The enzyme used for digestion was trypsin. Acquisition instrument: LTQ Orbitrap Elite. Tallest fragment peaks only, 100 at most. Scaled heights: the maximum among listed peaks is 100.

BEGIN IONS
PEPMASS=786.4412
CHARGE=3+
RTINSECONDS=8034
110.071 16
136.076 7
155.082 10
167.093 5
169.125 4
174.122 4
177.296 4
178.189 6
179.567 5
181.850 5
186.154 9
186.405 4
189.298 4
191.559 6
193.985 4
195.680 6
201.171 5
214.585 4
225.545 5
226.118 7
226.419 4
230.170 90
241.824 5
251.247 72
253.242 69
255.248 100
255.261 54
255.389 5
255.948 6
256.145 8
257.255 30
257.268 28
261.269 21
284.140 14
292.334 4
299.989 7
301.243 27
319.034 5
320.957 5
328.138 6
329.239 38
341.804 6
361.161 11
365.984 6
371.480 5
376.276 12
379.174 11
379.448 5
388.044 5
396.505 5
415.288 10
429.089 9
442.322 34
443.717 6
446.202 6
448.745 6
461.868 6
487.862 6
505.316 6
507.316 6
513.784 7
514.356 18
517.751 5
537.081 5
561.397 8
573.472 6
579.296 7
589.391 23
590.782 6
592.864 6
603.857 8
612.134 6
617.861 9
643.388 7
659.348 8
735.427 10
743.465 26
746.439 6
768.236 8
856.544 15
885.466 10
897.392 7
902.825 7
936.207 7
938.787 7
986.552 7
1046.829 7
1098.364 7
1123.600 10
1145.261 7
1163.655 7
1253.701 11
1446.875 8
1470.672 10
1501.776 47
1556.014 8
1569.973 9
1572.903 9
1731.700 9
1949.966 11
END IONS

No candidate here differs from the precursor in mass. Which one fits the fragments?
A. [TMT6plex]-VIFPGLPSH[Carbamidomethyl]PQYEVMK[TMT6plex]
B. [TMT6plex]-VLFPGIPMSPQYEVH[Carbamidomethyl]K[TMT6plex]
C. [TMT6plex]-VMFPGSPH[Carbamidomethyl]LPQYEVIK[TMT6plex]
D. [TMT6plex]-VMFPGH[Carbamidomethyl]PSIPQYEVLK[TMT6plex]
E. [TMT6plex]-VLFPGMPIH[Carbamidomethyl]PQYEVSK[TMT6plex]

A; [TMT6plex]-VIFPGLPSH[Carbamidomethyl]PQYEVMK[TMT6plex]. The b and y ion matches total 13 for A, 7 for B, 2 for C, 2 for D and 5 for E.

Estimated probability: 90%
Annotation:
- 376.28: y(1)
- 507.32: y(2)
- 735.43: y(4)
- 513.78: y(6)++
- 1123.60: y(7)
- 659.35: y(8)++
- 1501.78: y(10)
- 329.24: b(1)
- 442.32: b(2)
- 589.39: b(3)
- 743.47: b(5)
- 856.54: b(6)
- 617.86: b(9)++
- 301.24: a(1)
- 561.40: a(3)
- 361.16: int(PSH[Carbamidomethyl]-H2O)
- 379.17: int(PSH[Carbamidomethyl])
- 110.07: imm H
- 136.08: imm Y
- 230.17: cleaved tag